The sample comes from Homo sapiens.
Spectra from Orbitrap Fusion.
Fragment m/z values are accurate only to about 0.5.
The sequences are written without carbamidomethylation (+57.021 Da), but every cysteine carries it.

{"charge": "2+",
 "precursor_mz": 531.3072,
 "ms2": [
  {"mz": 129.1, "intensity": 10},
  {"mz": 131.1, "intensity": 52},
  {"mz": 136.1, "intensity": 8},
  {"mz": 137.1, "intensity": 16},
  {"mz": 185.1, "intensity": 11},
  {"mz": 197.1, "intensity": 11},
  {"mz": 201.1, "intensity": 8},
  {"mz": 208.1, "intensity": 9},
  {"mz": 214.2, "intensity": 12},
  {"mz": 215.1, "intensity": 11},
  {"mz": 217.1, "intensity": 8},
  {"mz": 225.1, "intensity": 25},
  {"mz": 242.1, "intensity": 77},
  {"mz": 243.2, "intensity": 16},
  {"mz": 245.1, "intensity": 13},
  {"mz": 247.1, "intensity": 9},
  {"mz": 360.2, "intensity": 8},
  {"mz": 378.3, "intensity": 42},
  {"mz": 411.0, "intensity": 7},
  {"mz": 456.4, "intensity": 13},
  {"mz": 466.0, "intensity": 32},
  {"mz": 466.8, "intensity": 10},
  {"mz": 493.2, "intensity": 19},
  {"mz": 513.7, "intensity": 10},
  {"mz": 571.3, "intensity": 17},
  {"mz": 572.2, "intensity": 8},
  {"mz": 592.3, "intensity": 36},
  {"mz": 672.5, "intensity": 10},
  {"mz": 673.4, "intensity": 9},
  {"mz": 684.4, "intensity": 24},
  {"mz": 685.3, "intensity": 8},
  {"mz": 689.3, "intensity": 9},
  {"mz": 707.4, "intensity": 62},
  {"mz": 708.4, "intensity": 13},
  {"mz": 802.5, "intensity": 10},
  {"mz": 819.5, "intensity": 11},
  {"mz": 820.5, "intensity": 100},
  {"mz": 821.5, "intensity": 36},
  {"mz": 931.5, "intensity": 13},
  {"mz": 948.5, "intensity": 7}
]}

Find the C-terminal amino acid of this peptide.
Lysine (K)

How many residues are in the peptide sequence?
9 residues.

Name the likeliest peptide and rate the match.
LQIDVDGR[Label:13C(6)15N(4)]K[Label:13C(6)15N(2)], confident, 99%

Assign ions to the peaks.
y1-H2O at 137.1; a2 at 214.2; b2-NH3 at 225.1; b2 at 242.1; y4++ at 247.1; y3-H2O at 360.2; y3 at 378.3; y7++ at 411.0; y8-H2O++ at 466.0; y4 at 493.2; y5 at 592.3; b6 at 684.4; b6 iso1 at 685.3; y6 at 707.4; y6 iso1 at 708.4; y7-H2O at 802.5; y7 at 820.5; y7 iso1 at 821.5; y8-NH3 at 931.5; y8 at 948.5